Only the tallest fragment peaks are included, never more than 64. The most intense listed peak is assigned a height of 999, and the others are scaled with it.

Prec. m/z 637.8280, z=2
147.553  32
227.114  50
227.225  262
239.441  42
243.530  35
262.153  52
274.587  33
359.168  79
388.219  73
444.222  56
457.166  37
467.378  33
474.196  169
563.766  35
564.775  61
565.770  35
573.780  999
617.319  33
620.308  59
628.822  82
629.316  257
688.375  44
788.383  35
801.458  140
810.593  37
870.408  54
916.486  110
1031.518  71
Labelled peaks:
| m/z | ion |
|---|---|
| 388.219 | y4 |
| 688.375 | y7 +GSR |
| 801.458 | y8 +L |
| 916.486 | y9 +D |
| 1031.518 | y10 +D |
| 359.168 | b3 +SRD |
| 474.196 | b4 +D |
| 444.222 | b8^2 |
| 564.775 | b11^2 +PGS |
| 227.114 | b2-NH3 |
| 457.166 | b4-NH3 |
| 870.408 | b8-NH3 |
| 628.822 | prec-H2O^2 |
| 629.316 | prec-NH3^2 |
Peptide candidates: {"SRDDLGSRPGSK": "99%"}
Modifications: none | Calculated mass: 1273.6375 Da | Precursor error: +3.1 ppm | Share of listed intensity explained: 43% | Bonds covered: 6 of 11 | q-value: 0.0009 | Protein: Eukaryotic translation initiation factor 4E transporter isoform X1 (eif4enif1, A0AC58JRD3) | Measured neutral mass: 1273.641 Da | Residues the ladder does not order: S1-R2, G6-R8, P9-S11

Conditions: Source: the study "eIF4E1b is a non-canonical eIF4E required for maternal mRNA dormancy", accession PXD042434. Source organism: Danio rerio. The digesting enzyme was trypsin. Frag. method: HCD.